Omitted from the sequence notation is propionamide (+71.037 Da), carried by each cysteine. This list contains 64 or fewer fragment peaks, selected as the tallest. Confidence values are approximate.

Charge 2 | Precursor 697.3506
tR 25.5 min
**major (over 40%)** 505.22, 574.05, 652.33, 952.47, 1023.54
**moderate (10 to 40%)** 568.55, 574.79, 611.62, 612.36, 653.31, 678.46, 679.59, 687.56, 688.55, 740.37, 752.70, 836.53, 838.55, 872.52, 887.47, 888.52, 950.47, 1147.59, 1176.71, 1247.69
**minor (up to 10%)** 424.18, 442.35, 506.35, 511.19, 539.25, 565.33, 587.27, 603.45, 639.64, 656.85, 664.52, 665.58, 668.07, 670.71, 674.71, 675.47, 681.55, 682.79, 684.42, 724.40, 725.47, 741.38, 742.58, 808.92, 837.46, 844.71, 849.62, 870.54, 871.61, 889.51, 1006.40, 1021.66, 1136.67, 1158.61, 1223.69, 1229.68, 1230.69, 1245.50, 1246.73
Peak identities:
b5 442.35
y4 505.22
y4 13C 506.35
b6-NH3 539.25
y10++ 612.36
y5 652.33
y5 13C 653.31
b7-H2O 724.40
b7-NH3 725.47
b7 742.58
y6 838.55
b8-NH3 872.52
b8 889.51
y7 952.47
y8 1023.54
y9 1136.67
b10-H2O 1158.61
b10 1176.71
y10 1223.69
b11-H2O 1229.68
b11-NH3 1230.69
b11 1247.69
ID: GISLANWM[+15.9949]CLAK
Conf.: 99%
Other candidates: none found
Chemical formula: C61H100N16O17S2 | Error: -2.0 ppm | Share of listed intensity explained: 44% | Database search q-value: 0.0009 | Species: Homo sapiens | Order not fixed by the main ion series: G1-I2, C9-L10

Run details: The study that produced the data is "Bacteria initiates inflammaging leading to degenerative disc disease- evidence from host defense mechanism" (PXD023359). Organism: Homo sapiens. Digestion: trypsin. Fragmentation: CID; instrument: LTQ Orbitrap Velos. Expect fragment mass errors of up to 0.5 m/z.